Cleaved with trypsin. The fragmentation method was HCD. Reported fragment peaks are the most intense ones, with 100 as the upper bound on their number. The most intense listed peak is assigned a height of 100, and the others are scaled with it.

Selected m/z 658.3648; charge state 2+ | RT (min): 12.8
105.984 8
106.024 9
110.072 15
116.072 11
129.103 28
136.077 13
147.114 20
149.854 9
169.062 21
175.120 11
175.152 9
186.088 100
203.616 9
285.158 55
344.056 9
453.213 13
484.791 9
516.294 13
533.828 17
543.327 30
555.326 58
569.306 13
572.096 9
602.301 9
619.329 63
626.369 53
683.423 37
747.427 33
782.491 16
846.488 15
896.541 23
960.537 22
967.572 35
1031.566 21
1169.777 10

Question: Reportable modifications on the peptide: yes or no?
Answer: Yes, the peptide is modified: oxidation on M11.

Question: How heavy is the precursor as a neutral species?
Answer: Take the m/z, subtract 1.00728, multiply what remains by 2, and you get 1314.715 Da.

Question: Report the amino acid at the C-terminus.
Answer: Arginine, symbol R.

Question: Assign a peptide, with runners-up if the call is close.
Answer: GQVANVKPSLM(+15.99)R (0.99)

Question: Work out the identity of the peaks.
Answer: 169.062 b2-NH3; 175.120 y1; 186.088 b2; 285.158 b3; 453.213 b5-NH3; 516.294 y9++; 555.326 y5-CH4SO; 569.306 b6; 602.301 y5-NH3; 619.329 y5; 626.369 precursor-CH4SO++; 683.423 y6-CH4SO; 747.427 y6; 782.491 y7-CH4SO; 846.488 y7; 896.541 y8-CH4SO; 960.537 y8; 967.572 y9-CH4SO; 1031.566 y9

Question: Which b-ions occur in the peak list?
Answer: b2, b3 and b6.